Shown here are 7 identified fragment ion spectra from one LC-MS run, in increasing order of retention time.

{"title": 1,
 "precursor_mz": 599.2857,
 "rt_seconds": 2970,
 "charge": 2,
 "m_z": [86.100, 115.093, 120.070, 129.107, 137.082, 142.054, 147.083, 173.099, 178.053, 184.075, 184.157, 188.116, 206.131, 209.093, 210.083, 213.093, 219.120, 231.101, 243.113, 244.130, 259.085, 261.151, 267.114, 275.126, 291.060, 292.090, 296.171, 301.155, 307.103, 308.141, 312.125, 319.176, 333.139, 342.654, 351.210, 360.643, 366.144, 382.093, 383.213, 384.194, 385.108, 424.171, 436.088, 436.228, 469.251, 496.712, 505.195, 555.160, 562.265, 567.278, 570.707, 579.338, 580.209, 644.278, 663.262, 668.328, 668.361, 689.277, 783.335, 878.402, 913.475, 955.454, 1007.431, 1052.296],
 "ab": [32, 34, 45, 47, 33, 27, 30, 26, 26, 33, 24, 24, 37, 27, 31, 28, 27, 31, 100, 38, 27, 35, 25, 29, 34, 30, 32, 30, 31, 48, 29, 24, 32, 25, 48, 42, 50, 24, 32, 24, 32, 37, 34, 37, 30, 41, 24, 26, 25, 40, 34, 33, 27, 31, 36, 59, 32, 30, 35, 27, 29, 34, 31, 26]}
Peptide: GGQTWTSEFGK, very likely
Modified residues: none | Mass error: +8.9 ppm | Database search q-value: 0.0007 | Precursor neutral mass: 1196.557 Da | Order taken from the database: G1-Q3, T4-W5, S7-E8, F9-K11
Ions assigned: 351.210 = y3, 567.278 = y5, 668.328 = y6, 955.454 = y8, 243.113 = b3, 562.265 = y10-NH3++

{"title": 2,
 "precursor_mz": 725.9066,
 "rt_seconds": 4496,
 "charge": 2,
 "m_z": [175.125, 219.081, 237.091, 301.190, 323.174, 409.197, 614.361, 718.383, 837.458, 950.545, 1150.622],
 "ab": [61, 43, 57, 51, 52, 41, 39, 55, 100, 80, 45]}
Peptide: KATEAILSLDSFR, very likely
Modified residues: none | Mass error: +11.0 ppm | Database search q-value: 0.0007 | Precursor neutral mass: 1449.799 Da | Order taken from the database: K1-T3, E4-A5, L7-F12
Ions assigned: 175.125 = y1, 837.458 = y7, 950.545 = y8, 1150.622 = y10, 301.190 = b3, 614.361 = b6

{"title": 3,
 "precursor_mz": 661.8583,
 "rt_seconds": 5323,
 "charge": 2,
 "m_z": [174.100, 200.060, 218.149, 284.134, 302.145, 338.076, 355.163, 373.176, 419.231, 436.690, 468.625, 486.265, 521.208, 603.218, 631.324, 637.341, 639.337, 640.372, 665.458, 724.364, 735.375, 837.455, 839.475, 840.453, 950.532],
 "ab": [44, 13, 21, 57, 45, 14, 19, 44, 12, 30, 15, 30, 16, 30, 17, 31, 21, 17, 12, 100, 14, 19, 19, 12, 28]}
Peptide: ATEAILSLDSFR, very likely
Modified residues: none | Mass error: +10.8 ppm | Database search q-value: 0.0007 | Precursor neutral mass: 1321.702 Da | Order taken from the database: A1-E3, L8-R12
Ions assigned: 637.341 = y5, 724.364 = y6, 837.455 = y7, 419.231 = y7++, 950.532 = y8, 302.145 = b3, 373.176 = b4, 486.265 = b5, 284.134 = b3-H2O, 355.163 = b4-H2O

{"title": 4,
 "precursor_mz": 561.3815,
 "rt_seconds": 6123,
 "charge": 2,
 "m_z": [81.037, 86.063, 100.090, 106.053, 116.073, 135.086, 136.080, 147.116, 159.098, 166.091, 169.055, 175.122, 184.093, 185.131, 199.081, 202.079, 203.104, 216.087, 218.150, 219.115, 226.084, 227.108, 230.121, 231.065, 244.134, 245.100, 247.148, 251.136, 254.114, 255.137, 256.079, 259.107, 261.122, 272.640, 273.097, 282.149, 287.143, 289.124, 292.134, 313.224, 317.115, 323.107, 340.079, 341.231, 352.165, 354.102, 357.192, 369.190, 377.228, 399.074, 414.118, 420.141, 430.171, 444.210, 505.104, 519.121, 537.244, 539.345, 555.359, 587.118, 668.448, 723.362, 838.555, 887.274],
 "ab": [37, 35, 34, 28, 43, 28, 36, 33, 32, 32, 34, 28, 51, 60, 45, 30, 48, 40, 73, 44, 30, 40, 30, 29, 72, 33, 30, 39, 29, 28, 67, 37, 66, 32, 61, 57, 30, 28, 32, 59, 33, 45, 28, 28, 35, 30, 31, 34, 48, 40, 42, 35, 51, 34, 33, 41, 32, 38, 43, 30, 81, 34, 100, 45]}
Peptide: LAVGILPGLIR, very likely
Modified residues: none | Mass error: +13.6 ppm | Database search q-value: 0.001 | Precursor neutral mass: 1120.748 Da | Order taken from the database: L1-A2, P7-I10
Ions assigned: 175.122 = y1, 555.359 = y5, 668.448 = y6, 838.555 = y8, 185.131 = b2, 341.231 = b4, 313.224 = a4

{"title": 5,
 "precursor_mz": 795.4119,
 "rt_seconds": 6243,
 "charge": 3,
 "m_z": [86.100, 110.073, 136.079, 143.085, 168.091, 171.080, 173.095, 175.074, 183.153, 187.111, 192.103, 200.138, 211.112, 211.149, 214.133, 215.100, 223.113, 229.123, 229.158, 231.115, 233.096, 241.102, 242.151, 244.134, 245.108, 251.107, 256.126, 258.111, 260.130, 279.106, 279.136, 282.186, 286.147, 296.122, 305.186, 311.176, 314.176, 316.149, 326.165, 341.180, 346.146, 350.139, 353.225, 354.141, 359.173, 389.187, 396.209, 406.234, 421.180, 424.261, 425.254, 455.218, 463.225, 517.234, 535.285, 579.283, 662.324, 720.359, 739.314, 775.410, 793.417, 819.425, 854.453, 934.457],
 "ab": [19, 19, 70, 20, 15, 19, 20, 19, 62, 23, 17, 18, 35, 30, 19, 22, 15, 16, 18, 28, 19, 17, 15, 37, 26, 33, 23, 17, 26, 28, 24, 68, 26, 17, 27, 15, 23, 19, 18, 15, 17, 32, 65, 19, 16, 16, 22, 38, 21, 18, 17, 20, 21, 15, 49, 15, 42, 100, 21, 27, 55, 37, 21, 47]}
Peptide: YSTGVATLPLAAAAYDVGQETSAK, very likely
Modified residues: none | Mass error: +9.7 ppm | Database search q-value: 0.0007 | Precursor neutral mass: 2383.214 Da | Order taken from the database: Y1-S2, T3-A6, T7-L8, P9-Y15, G18-E20, S22-K24
Ions assigned: 305.186 = y3, 406.234 = y4, 720.359 = y7, 819.425 = y8, 934.457 = y9, 251.107 = b2, 579.283 = b6, 793.417 = b8, 200.138 = y2-H2O, 233.096 = b2-H2O, 662.324 = b7-H2O, 775.410 = b8-H2O, 136.079 = a1, 223.113 = a2, 260.130 = internal TSA, 282.186 = internal PLA, 350.139 = internal AYD, 353.225 = internal PLAA, 421.180 = internal AAYD, 424.261 = internal PLAAA

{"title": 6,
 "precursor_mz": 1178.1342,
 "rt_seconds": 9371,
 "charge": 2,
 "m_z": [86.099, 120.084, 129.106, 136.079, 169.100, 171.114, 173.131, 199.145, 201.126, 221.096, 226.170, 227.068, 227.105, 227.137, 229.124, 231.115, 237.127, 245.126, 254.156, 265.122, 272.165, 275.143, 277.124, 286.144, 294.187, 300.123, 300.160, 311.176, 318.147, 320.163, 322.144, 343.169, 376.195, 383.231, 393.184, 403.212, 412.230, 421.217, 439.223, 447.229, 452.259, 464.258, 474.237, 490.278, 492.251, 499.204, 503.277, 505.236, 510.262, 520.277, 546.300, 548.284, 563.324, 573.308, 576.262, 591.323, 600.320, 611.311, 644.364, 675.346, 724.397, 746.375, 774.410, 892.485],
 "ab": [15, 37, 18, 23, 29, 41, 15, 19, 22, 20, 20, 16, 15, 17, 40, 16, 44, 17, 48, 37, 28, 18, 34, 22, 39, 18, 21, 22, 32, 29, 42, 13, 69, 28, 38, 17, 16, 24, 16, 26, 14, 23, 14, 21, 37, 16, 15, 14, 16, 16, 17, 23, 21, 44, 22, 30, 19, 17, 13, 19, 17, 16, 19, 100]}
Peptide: VATYGVVADLFEVVPALTSEFK, very likely
Modified residues: none | Mass error: +5.5 ppm | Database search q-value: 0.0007 | Precursor neutral mass: 2354.254 Da | Order taken from the database: V1-A2, Y4-G5, V7-V14, P15-A16, S19-E20, F21-K22
Ions assigned: 294.187 = y2, 510.262 = y4, 611.311 = y5, 724.397 = y6, 892.485 = y8, 171.114 = b2, 272.165 = b3, 492.251 = b5, 591.323 = b6, 129.106 = y1-H2O, 675.346 = y12-NH3++, 254.156 = b3-H2O, 474.237 = b5-H2O, 573.308 = b6-H2O, 464.258 = a5, 563.324 = a6, 286.144 = internal VAD, 300.160 = internal ADL, 320.163 = internal YGV, 322.144 = internal TYG, 376.195 = internal DLF, 383.231 = internal PALT, 393.184 = internal ATYG, 421.217 = internal TYGV, 447.229 = internal ADLF, 505.236 = internal DLFE, 86.099 = L/I immonium, 120.084 = F immonium, 136.079 = Y immonium

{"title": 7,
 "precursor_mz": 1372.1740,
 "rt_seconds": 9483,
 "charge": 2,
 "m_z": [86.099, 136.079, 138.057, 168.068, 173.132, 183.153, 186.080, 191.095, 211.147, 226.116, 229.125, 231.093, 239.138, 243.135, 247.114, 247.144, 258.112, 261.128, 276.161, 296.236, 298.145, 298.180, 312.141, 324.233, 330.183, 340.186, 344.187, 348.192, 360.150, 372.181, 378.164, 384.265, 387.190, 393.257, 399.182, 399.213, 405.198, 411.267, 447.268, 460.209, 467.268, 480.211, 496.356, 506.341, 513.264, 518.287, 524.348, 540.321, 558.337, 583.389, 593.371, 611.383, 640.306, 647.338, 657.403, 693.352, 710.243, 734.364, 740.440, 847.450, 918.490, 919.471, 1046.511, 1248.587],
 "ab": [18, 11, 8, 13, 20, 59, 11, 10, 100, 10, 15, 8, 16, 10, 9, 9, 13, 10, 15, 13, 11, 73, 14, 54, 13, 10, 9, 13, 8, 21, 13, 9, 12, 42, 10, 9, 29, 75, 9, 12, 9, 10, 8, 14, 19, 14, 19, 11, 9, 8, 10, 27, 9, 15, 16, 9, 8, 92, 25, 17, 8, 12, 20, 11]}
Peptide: SLPILSFVM(+15.99)DVDDFTEAISELEEK, very likely
Modified residues: oxidation on M9 | Mass error: +5.0 ppm | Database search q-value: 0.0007 | Precursor neutral mass: 2742.333 Da | Order taken from the database: S1-P3, F7-E16, E23-K24
Ions assigned: 276.161 = y2, 405.198 = y3, 518.287 = y4, 647.338 = y5, 734.364 = y6, 847.450 = y7, 918.490 = y8, 298.180 = b3, 411.267 = b4, 524.348 = b5, 611.383 = b6, 387.190 = y3-H2O, 393.257 = b4-H2O, 506.341 = b5-H2O, 593.371 = b6-H2O, 740.440 = b7-H2O, 173.132 = a2, 496.356 = a5, 583.389 = a6, 183.153 = internal LP-CO, 211.147 = internal LP, 243.135 = internal EL, 247.114 = internal VM(+15.99), 247.144 = internal FV, 324.233 = internal LPI, 330.183 = internal LSF-H2O, 348.192 = internal LSF, 372.181 = internal ELE, 378.164 = internal FTE, 447.268 = internal LSFV, 558.337 = internal PILSF, 657.403 = internal PILSFV, 86.099 = L/I immonium

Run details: Sample conditions: organism: Leptospira biflexa; strain: serovar Patoc strain Patoc 1 (Paris); fraction: gel section 11. The peptides come from proteins digested with trypsin. The instrument in this experiment was Q Exactive.